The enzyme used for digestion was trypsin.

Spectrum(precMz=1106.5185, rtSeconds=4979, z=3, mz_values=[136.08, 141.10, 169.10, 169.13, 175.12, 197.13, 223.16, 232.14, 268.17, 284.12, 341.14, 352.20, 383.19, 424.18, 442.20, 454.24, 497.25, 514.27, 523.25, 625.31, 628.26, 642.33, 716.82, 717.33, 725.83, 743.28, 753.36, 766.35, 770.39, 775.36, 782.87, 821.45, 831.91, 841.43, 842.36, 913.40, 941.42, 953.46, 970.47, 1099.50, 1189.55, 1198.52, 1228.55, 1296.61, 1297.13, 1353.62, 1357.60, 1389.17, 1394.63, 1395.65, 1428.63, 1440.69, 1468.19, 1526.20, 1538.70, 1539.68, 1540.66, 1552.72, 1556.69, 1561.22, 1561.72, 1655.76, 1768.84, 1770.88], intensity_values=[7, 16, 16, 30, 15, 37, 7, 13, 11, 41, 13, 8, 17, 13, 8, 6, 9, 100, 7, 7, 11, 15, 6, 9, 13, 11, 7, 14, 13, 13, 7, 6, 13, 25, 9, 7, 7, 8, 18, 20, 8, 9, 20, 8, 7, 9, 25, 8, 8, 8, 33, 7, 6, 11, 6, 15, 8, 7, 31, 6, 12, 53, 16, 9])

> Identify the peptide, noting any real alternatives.
VPADGTADDVAADLTHIVQAEEEEAQQPGQGR
Est. probability: 0.99
Other candidates: none in contention

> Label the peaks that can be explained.
int PA-28 = 141.10, int PA = 169.10, a2 = 169.13, y1 = 175.12, b2 = 197.13, y2 = 232.14, b3 = 268.17, int PAD = 284.12, int PADG = 341.14, int LTH = 352.20, b4 = 383.19, int PADGT = 442.20, y5-17 = 497.25, y5 = 514.27, b6-18 = 523.25, y6-17 = 625.31, y6 = 642.33, y7-17 = 753.36, b16-18^2 = 766.35, y7 = 770.39, b16^2 = 775.36, b17^2 = 831.91, y8 = 841.43, b9 = 842.36, b10 = 941.42, y17^2 = 953.46, y9 = 970.47, b13 = 1198.52, y11 = 1228.55, y25^2 = 1353.62, y12 = 1357.60, y13 = 1428.63, y28^2 = 1468.19, y14-17 = 1539.68, y14 = 1556.69, y30^2 = 1561.22, y30^2 iso1 = 1561.72, y15 = 1655.76, y16 = 1768.84

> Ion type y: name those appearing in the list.
y1, y2, y5, y6, y7, y8, y9, y11, y12, y13, y14, y15, y16, y17, y25, y28 and y30.